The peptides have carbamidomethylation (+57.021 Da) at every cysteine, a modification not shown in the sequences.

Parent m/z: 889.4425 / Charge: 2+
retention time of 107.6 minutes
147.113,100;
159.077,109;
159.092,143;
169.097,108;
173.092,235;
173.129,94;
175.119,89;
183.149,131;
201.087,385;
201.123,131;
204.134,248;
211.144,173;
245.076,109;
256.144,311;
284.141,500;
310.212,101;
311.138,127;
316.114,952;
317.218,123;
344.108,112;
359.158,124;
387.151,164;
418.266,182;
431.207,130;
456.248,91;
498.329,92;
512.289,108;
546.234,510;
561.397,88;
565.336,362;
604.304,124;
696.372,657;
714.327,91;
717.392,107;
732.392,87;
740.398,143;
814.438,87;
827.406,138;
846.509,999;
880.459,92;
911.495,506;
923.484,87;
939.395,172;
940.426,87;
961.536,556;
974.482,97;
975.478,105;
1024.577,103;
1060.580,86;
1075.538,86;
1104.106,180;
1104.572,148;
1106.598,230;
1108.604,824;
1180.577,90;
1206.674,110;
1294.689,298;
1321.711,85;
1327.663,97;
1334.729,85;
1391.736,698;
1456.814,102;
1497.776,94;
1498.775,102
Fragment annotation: [(147.113, "y1"), (204.134, "y2"), (317.218, "y3"), (418.266, "y4"), (565.336, "y5"), (846.509, "y8"), (961.536, "y9"), (1108.604, "y10"), (1294.689, "y11"), (1391.736, "y12"), (696.372, "y12++"), (201.087, "b2"), (316.114, "b3"), (387.151, "b4"), (173.092, "a2"), (359.158, "a4"), (169.097, "int(AP)"), (245.076, "int(ED)"), (256.144, "int(PW-CO)"), (284.141, "int(PW)"), (431.207, "int(PWF)"), (546.234, "int(PWFD)"), (714.327, "int(PWFDPA)"), (159.092, "W immonium")]
Candidate: AEDAPWFDPAIFTIGK
Posterior probability: 99%
Other candidates: n/a
Explained intensity: 64%

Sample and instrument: Biological source: Homo sapiens. The sample: strain: NB4; material: cells; medium: RPMI-1640; method: label-free nanoLC-MS/MS, Q Exactive, Top10 HCD. Which fragmentation method? HCD.